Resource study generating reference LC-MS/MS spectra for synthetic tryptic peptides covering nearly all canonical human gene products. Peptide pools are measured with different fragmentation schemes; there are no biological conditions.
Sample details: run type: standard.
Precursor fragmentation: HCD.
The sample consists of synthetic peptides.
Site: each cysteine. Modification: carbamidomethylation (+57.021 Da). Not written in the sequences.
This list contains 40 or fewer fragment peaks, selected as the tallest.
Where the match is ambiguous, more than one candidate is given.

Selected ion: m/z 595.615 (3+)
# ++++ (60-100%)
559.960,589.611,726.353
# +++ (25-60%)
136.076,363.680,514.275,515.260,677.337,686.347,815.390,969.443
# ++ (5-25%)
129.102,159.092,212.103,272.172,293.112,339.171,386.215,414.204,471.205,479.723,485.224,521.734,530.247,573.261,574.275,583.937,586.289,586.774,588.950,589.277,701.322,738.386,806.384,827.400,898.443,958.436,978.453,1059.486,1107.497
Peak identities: 515.26 [y4], 726.35 [y6], 363.68 [y6 2+], 827.40 [y7], 414.20 [y7 2+], 898.44 [y8], 701.32 [b6], 958.44 [b8], 479.72 [b8 2+], 1059.49 [b9], 530.25 [b9 2+], 471.21 [b8-NH3 2+], 521.73 [b9-NH3 2+], 589.61 [prec-H2O 3+], 212.10 [int. PN], 159.09 [imm. W]
Peptide candidates: {"NKQNSEWATPNPENR": 0.90}
Calculated monoisotopic mass: 1783.8238 Da | Bonds covered: 5 of 14 | Order not fixed by the main ion series: N1-E6, P10-N11, P12-R15